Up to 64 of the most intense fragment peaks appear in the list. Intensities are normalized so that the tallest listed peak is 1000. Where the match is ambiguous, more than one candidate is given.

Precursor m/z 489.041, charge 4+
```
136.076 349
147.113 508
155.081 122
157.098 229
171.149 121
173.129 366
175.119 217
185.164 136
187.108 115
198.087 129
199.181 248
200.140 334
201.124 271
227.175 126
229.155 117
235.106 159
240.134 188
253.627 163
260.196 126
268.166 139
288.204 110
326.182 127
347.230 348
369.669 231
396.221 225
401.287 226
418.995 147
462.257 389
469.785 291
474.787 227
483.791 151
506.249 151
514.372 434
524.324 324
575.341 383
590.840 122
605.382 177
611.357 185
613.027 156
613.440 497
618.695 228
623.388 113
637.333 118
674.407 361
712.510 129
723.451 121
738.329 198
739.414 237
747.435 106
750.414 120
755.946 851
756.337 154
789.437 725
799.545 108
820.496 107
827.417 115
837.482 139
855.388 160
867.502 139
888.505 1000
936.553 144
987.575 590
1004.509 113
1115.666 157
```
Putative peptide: VGSAKPGLQKVVDVLDSIK
Est. probability: 99%
Mods: none | Chemical formula: C87H153N23O27 | Theoretical neutral mass: 1952.1306 Da | Protein: Carbonic anhydrase 2 (CA2, P00918) | Position in protein: 149-167 | Observed mass: 1952.135 Da
Ion assignments: 888.505 (y(8)+); 755.946 (y(14)++); 789.437 (y(7)+); 987.575 (y(9)+); 147.113 (y(1)+); 462.257 (y(4)+); 575.341 (y(5)+); 173.129 (int(SI-CO)); 674.407 (y(6)+); 347.230 (y(3)+); 200.140 (int(AK)); 524.324 (b(11)-H2O++); 201.124 (int(SI)); 157.098 (b(2)+); 618.695 (y(18)+++); 474.787 (b(10)-H2O++); 396.221 (int(PGLQ)); 1115.666 (y(10)+); 483.791 (b(10)++); 268.166 (int(PGL)); 260.196 (y(2)+); 155.081 (int(PG)); 623.388 (int(PGLQKV)); 747.435 (y(14)-NH3++)

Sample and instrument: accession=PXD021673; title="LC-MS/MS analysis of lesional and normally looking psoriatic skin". Organism(s): Homo sapiens. Protease for the digest: trypsin. MS instrument: Q Exactive | fragmentation: HCD.